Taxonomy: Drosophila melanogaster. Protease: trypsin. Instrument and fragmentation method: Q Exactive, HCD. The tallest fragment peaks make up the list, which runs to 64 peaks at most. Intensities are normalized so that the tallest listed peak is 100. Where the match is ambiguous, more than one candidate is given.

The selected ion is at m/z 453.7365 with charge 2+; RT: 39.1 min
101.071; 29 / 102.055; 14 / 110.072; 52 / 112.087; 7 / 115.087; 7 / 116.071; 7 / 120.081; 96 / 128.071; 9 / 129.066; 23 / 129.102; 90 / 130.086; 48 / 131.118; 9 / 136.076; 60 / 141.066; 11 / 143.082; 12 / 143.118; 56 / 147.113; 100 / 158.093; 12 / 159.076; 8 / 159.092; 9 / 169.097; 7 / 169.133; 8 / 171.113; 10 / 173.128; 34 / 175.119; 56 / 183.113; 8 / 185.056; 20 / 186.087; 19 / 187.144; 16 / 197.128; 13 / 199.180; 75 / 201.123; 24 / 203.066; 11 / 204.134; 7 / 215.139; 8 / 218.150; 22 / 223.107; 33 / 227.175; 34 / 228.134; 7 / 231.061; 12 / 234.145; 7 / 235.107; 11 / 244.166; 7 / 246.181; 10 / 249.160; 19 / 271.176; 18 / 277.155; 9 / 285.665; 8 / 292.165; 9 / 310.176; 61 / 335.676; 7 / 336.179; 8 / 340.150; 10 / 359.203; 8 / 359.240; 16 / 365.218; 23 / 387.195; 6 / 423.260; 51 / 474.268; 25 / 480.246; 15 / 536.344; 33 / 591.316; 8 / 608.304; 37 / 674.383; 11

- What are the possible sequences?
  GAGIGAN(deam)FAK, 0.99

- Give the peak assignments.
  a2 101.071; immonium F 120.081; b2 129.066; y1-H2O 129.102; y1-NH3 130.086; y1 147.113; a3 158.093; b3 186.087; y2-NH3 201.123; y2 218.150; internal GIG 228.134; y3 365.218; y4 480.246; y6 608.304

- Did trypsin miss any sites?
  Zero.

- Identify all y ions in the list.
  y1, y2, y3, y4 and y6.

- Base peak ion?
  The ion at m/z 147.113 is y1, corresponding to the last residue (K), charge 1+.